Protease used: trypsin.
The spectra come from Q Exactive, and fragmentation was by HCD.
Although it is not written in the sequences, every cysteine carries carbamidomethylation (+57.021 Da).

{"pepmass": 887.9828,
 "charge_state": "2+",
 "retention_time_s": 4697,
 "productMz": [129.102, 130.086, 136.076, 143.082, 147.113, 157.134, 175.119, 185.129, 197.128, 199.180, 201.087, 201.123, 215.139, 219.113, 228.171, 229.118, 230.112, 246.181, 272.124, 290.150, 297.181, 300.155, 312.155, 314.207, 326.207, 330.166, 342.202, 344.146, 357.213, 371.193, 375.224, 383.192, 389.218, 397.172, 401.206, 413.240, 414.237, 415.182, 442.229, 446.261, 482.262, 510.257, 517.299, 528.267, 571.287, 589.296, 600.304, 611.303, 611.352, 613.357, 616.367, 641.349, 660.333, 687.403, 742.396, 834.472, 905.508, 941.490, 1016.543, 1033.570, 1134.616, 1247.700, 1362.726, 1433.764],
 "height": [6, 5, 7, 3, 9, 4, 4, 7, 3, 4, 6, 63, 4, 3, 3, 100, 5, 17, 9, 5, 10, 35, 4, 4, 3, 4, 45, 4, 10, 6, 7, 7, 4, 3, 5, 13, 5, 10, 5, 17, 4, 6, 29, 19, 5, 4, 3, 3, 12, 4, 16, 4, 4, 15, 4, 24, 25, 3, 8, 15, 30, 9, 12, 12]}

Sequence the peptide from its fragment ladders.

Neutral mass 1773.951 Da (precursor m/z 887.9828, 2+).

Stepping through the y ions from the C-terminus, beginning from water plus a proton (19.018):
y1 147.113: +128.095 = K
y2 246.181: +99.068 = V
y3 375.224: +129.043 = E
y4 446.261: +71.037 = A
y5 517.299: +71.038 = A
y6 616.367: +99.068 = V
y7 687.403: +71.036 = A
y8 834.472: +147.069 = F
y9 905.508: +71.036 = A
y10 1033.570: +128.062 = Q
y11 1134.616: +101.046 = T
y12 1247.700: +113.084 = L/I
y13 1362.726: +115.026 = D
y14 1433.764: +71.038 = A
Remaining mass between the last y ion and MH+: 341.19 = residues left unassigned

b series, N-terminal end first, starting from the mass of a proton (1.007):
b2 229.118: +228.111 = tentatively D + L/I, or E + V, or M + P, order unknown
b3 342.202: +113.084 = L/I
b4 413.240: +71.038 = A
b5 528.267: +115.027 = D
b6 641.349: +113.082 = L/I
b7 742.396: +101.047 = T
b9 941.490: +199.094 = tentatively A + Q, order unknown

Putting the steps together: (228.111 Da)LADLTQAFAVAAEVK. This is not a full sequence. Leu and Ile weigh the same, so both are written L.

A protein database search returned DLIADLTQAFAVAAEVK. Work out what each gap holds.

DL weighs 228.111, for the gap of 228.111.
Total: 1773.951 Da calculated, 1773.951 Da from the precursor.

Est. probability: 99%
Assignments:
  129.10 y1-H2O
  130.09 y1-NH3
  143.08 int. AA
  147.11 y1
  157.13 int. IA-CO
  185.13 int. IA
  197.13 int. LT-H2O
  201.09 int. AE
  201.12 a2
  215.14 int. LT
  219.11 int. AF
  228.17 y2-H2O
  229.12 b2
  230.11 int. TQ
  246.18 y2
  272.12 int. AAE
  290.15 int. AFA
  300.16 int. IAD
  312.16 int. DLT-H2O
  314.21 a3
  330.17 int. DLT
  342.20 b3
  357.21 y3-H2O
  371.19 int. VAAE
  375.22 y3
  389.22 int. AFAV
  401.21 int. ADLT
  413.24 b4
  414.24 int. LTQA
  446.26 y4
  510.26 b5-H2O
  517.30 y5
  528.27 b5
  613.36 a6
  616.37 y6
  641.35 b6
  687.40 y7
  742.40 b7
  834.47 y8
  905.51 y9
  941.49 b9
  1016.54 y10-NH3
  1033.57 y10
  1134.62 y11
  1247.70 y12
  1362.73 y13
  1433.76 y14